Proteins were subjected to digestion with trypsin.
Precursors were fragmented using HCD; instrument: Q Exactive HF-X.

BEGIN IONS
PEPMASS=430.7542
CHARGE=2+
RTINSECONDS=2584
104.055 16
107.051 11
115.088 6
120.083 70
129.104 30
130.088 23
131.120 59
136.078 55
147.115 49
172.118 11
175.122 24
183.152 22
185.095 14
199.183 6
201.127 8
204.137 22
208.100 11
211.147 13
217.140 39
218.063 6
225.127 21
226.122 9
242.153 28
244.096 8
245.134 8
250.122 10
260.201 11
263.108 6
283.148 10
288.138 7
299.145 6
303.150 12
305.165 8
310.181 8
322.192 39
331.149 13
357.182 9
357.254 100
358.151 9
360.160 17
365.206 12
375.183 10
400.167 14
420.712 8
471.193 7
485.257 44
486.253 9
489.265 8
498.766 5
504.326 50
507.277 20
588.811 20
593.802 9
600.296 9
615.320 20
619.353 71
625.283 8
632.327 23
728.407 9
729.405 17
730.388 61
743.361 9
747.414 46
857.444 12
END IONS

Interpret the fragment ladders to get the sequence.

For precursor m/z 430.7542 and charge 2+: neutral mass 859.494 Da.

y ions: C-terminus first, starting mass water plus a proton (19.018):
y1 147.115: +128.097 = K
y2 260.201: +113.086 = L/I
y3 357.254: +97.053 = P
y4 504.326: +147.072 = F
y5 619.353: +115.027 = D
y6 747.414: +128.061 = Q
From the final y ion to the full peptide (MH+): 113.09 = L/I

b series read N-terminus first; origin at a proton (1.007):
b2 242.153: +241.146 = possibly L/I + Q (order not shown)
b3 357.182: +115.029 = D

The assignment is LQDFPIK, and calculation gives its mass as 859.480 Da. Telling L from I takes more than these masses.

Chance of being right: 0.99
Matched peaks: {"F immonium": 120.083, "y1-H2O": 129.104, "y1-NH3": 130.088, "y1": 147.115, "internal PI-CO": 183.152, "internal PI": 211.147, "b2-NH3": 225.127, "b2": 242.153, "internal QD": 244.096, "internal FP": 245.134, "y2": 260.201, "internal DF": 263.108, "y5 2+": 310.181, "b3": 357.182, "y3": 357.254, "internal DFP": 360.160, "y6-H2O 2+": 365.206, "y4": 504.326, "y5": 619.353, "y6-H2O": 729.405, "y6-NH3": 730.388, "y6": 747.414}